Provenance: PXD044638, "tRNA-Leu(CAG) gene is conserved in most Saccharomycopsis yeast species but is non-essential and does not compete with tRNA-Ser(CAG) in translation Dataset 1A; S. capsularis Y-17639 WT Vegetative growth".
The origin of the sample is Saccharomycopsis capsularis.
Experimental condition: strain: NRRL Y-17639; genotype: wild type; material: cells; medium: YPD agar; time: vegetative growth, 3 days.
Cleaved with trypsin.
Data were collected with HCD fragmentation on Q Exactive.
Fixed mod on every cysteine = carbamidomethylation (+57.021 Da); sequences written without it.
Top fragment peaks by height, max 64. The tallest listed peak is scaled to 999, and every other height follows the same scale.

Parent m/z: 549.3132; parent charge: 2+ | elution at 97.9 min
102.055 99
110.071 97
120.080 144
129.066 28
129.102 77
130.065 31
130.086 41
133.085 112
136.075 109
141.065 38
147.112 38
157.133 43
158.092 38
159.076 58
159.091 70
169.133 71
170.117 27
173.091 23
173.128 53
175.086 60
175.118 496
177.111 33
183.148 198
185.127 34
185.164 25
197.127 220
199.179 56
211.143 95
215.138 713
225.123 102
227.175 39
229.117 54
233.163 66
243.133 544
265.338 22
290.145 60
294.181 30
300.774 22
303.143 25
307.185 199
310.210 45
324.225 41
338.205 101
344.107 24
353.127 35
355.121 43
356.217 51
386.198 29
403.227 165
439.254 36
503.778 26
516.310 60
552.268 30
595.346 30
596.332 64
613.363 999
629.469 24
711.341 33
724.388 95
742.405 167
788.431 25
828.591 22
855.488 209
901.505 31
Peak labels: y1 +R (175.118), y2 +D (290.145), y3 +L (403.227), y4 +I (516.310), y5 +P (613.363), y5++ (307.185), y6 +E (742.405), y7 +L (855.488), b2 +EL (243.133), b3 +L (356.217), y1-NH3 (158.092), y3-NH3 (386.198), y5-NH3 (596.332), y6-H2O (724.388), b2-H2O (225.123), b3-H2O (338.205), a1 (102.055), a2 (215.138), PI-CO internal (183.148), LL-CO internal (199.179), PI internal (211.143), LL internal (227.175), LD internal (229.117), PIL internal (324.225), PILD internal (439.254)
Suggested sequence: ELLEPILDR (confidence 99%)
Modified residues: none
Chemical formula: C49H84N12O16
Calculated monoisotopic mass: 1096.6128 Da
Mass error: -0.9 ppm
Share of listed intensity explained: 71%
Bond coverage: 7 of 8
From protein: Tubulin alpha chain (DASC09_039310, A0AAV5QPW4)
Residues: 114-122
Order not fixed by the main ion series: E1-L2